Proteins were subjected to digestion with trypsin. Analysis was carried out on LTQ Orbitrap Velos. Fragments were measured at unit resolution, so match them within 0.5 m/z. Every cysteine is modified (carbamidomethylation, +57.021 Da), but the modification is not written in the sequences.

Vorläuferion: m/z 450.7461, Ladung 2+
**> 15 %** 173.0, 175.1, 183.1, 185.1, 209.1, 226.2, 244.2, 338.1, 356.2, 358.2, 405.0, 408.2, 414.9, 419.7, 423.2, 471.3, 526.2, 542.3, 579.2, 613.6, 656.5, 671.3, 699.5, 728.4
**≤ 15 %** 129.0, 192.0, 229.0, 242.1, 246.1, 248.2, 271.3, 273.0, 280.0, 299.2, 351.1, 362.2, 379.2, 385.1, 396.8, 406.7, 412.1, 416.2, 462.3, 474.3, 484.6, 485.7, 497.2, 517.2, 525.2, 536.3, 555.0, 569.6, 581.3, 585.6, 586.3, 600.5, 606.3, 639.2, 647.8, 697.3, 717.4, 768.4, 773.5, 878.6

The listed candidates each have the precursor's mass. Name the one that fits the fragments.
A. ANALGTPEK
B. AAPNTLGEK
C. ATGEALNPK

It's C: ATGEALNPK. How many b and y ions match? 3 for A, 2 for B and 9 for C.

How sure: 99%
Ion assignments: y2 = 244.2; y3 = 358.2; y4 = 471.3; y5 = 542.3; y6 = 671.3; y7 = 728.4; b2 = 173.0; y2-H2O = 226.2; b5-H2O = 412.1; b6-H2O = 525.2